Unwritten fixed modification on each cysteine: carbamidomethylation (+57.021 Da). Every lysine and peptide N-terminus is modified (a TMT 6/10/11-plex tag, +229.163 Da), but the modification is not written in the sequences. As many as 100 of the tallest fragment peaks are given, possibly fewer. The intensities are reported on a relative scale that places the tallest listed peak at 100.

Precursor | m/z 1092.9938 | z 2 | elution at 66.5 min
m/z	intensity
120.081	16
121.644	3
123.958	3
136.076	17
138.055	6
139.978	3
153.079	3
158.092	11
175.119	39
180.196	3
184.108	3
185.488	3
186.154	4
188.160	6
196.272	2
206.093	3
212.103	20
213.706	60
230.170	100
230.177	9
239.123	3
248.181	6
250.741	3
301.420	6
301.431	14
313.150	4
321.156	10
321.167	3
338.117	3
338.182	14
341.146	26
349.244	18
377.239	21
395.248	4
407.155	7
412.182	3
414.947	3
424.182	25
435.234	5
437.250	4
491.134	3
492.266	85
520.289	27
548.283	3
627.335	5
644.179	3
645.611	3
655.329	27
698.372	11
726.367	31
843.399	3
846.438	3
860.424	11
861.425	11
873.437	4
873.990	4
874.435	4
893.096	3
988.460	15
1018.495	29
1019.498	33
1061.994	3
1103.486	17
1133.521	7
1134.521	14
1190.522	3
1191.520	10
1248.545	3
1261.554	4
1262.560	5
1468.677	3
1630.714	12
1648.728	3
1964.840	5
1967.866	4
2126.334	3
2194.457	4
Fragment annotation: {"y(1)": 175.119, "y(2)": 338.182, "y(3)": 437.250, "b(1)": 377.239, "b(2)": 492.266, "b(3)": 655.329, "b(4)": 726.367, "b(5)": 873.437, "b(6)": 988.460, "b(7)": 1103.486, "b(8)": 1190.522, "b(9)": 1261.554, "y(1)-NH3": 158.092, "y(2)-NH3": 321.156, "y(4)-CH4SO": 520.289, "y(7)-CH4SO": 860.424, "y(9)-CH4SO": 1018.495, "y(10)-CH4SO": 1133.521, "y(11)-CH4SO": 1248.545, "a(1)": 349.244, "a(3)": 627.335, "a(4)": 698.372, "internal-PNE": 341.146, "internal-APNE": 412.182, "imm. F": 120.081, "imm. Y": 136.076, "intact tag": 230.170, "y(7)-CH4SO isotope": 861.425, "b(5) isotope": 874.435, "y(9)-CH4SO isotope": 1019.498, "b(9) isotope": 1262.560}
Peptide call: FDYAFDDSAPNEM[+15.9949]VYR [99%]
Modifications: oxidation on M13
Formula: C95[13C]4H138N21[15N]O32S
Monoisotopic mass: 2183.9673 Da
Precursor error: +2.6 ppm
Cleavages seen: 12 of 15
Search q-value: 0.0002
Protein: Kinesin-like protein KIF2A (Kif2a, P28740)
Measured neutral mass: 2183.973 Da

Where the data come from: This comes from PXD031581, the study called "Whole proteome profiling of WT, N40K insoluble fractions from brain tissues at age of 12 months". Organism(s): Mus musculus. Sample details: run type: fraction series; material: hippocampus; time: 12 months of age; extract: RIPA-insoluble fraction (8 M urea, 2% SDS); tmt mix: wild type and N40K transgenic; fraction: 35. Protease for the digest: trypsin. The spectra come from Q Exactive HF, and fragmentation was by HCD.